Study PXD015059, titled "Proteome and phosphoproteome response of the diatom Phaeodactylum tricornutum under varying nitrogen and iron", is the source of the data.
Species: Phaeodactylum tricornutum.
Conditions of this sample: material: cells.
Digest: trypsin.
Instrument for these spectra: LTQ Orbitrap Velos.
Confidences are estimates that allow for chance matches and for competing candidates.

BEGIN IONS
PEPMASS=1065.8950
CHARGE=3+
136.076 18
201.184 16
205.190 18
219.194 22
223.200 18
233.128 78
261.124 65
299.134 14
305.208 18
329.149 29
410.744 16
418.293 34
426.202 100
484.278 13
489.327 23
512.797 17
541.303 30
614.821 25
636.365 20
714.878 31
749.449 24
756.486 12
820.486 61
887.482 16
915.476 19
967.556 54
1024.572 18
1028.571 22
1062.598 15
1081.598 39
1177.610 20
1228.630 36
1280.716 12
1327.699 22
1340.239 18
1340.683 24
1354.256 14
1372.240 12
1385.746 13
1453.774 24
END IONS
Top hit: (itraq8)-LAM(ox)LAFGGM(ox)VTQSVLYDK(itraq8)GFPYF, very strong, 99%
PTMs: an iTRAQ 8-plex tag on the N-terminus, oxidation on M3, oxidation on M9 and an iTRAQ 8-plex tag on K18
Chemical formula: C136[13C]14H227N31[15N]2O39S2
Monoisotopic mass: 3194.6646 Da
Explained intensity: 60%
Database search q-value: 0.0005
From protein: Protein fucoxanthin chlorophyll a/c protein (Lhcr12, B7FQE0)
Residues: 180-202
Precursor neutral mass: 3194.663 Da
Order taken from the database: T11-V14, K18-F20, Y22-F23
Assignments: 329.149 y2 | 426.202 y3 | 1062.598 y6 | 1177.610 y7 | 1340.683 y8 | 1453.774 y9 | 418.293 b1 | 489.327 b2 | 636.365 b3 | 749.449 b4 | 820.486 b5 | 967.556 b6 | 1024.572 b7 | 1081.598 b8 | 1228.630 b9 | 1327.699 b10 | 1385.746 b20++ | 756.486 b5-CH4SO | 261.124 int(M(ox)L) | 136.076 imm(Y)